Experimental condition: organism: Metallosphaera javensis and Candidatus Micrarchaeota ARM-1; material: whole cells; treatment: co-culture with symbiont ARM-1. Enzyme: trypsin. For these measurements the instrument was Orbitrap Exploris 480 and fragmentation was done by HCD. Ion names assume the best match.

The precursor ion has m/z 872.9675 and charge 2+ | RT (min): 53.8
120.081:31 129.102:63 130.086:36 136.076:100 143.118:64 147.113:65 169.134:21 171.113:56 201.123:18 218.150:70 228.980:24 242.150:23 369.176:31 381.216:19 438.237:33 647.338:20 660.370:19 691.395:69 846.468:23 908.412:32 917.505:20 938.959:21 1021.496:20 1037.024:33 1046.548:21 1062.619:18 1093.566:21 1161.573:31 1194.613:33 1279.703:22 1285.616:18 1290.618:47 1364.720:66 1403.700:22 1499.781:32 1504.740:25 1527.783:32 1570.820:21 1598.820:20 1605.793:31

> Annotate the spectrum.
[(147.113, "y1"), (218.150, "y2"), (381.216, "y3"), (438.237, "y4"), (1062.619, "y10"), (691.395, "y12 2+"), (1093.566, "b9"), (1194.613, "b10"), (1364.720, "b12"), (1527.783, "b13"), (1598.820, "b14"), (129.102, "y1-H2O"), (130.086, "y1-NH3"), (201.123, "y2-NH3"), (1499.781, "a13"), (1570.820, "a14"), (143.118, "internal LG-CO"), (171.113, "internal LG"), (120.081, "imm(F)"), (136.076, "imm(Y)")]

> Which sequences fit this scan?
1. FTDYRPLSITLGYAK - 99%

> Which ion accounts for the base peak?
What appears at m/z 136.076 is imm(Y), namely the immonium ion of tyrosine.

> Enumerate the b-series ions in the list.
b9, b10, b12, b13 and b14.

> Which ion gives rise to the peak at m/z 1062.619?
The ion observed at m/z 1062.619 is y10. It represents the last 10 residues (PLSITLGYAK), charge 1+.

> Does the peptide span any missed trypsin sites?
No site was missed.